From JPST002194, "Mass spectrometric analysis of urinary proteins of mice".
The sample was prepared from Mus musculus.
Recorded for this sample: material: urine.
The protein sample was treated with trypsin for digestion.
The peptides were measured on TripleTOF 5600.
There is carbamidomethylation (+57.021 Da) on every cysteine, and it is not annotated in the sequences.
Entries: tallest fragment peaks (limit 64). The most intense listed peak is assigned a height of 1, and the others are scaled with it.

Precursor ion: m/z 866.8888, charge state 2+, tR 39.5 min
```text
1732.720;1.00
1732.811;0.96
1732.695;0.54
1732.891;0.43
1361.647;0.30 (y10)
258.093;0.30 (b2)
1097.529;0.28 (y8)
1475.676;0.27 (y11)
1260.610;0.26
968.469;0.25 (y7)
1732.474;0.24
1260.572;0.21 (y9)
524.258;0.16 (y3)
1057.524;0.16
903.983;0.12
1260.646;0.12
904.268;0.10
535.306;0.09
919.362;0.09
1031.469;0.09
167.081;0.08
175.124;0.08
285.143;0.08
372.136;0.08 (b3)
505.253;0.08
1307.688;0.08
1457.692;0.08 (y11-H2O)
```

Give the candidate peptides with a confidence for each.
PCNTYETLTEYWR
Est. probability: 99%
Other candidates: none close

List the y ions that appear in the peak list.
y3, y7, y8, y9, y10 and y11.

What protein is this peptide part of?
Uromodulin (Umod, Q91X17), residues 174 to 186; it is shared, with other genes numbering 1.

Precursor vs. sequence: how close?
The m/z should be 866.8854 in theory, so the error is +3.9 ppm.